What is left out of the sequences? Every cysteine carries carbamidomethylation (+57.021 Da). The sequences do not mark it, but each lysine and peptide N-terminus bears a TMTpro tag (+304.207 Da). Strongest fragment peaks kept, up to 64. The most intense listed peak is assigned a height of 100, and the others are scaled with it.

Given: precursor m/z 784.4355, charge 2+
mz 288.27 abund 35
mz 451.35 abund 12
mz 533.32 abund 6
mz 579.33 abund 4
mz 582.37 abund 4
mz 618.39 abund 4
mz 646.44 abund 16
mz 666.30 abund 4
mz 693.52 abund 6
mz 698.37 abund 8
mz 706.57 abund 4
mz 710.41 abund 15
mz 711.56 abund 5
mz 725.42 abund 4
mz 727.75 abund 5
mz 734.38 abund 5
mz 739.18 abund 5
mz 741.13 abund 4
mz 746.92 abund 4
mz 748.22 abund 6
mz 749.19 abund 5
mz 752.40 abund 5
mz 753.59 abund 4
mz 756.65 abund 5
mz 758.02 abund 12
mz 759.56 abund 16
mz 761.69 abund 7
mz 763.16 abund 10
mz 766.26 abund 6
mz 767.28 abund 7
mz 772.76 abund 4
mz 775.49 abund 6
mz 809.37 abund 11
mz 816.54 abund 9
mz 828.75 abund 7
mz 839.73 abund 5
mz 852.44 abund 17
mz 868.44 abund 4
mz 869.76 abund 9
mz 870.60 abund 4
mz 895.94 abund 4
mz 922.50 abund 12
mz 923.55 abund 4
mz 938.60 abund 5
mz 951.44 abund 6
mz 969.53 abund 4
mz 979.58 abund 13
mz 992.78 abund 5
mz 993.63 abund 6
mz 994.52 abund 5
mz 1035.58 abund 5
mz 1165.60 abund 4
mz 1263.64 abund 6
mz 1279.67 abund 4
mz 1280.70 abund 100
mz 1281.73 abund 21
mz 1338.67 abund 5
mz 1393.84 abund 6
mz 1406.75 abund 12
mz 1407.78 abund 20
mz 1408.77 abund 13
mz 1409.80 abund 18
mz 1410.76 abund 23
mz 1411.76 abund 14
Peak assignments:
y2+ +IR: 288.27
y5+ +YWD: 752.40
y6+ +G: 809.37
y7+ +L: 922.50
y8+ +I: 1035.58
b2+ +PM: 533.32
b3+ +I: 646.44
b4+ +L: 759.56
b5+ +G: 816.54
b6+ +Y: 979.58
b7+ +W: 1165.60
b8+ +D: 1280.70
b9+ +I: 1393.84
y5-H2O+: 734.38
a3+: 618.39
prec-H2O++: 775.49
y7+ isotope: 923.55
b8+ isotope: 1281.73
Call: PMILGYWDIR
P(correct): 99%
Theoretical neutral mass: 1566.8553 Da; Precursor mass error: +0.7 ppm; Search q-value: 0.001; Species: Homo sapiens; Neutral mass: 1566.856 Da; Stretches of unproven order: P1-M2

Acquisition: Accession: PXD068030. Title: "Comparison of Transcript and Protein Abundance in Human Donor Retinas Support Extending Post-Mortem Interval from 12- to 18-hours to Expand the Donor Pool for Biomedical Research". The sample originates from Homo sapiens. Retina punches were lysed in SDS/TEAB by bead beating and sonication, then S-Trap trypsin digested and TMTpro 16-plex labelled. The mixture was split into 20 online high-pH fractions, then run on low-pH 140-min RP LC on an Orbitrap Eclipse with SPS-MS3. Experimental condition: material: retina (macular punch inferior to fovea); mixed in multiplex: post-mortem interval 12 h and 18 h, 7 donors; fraction: high pH fraction 34% acetonitrile. The proteins were cleaved with trypsin. Instrument used: Orbitrap Eclipse. Fragmentation used: CID. Expect fragment mass errors of up to 0.5 m/z.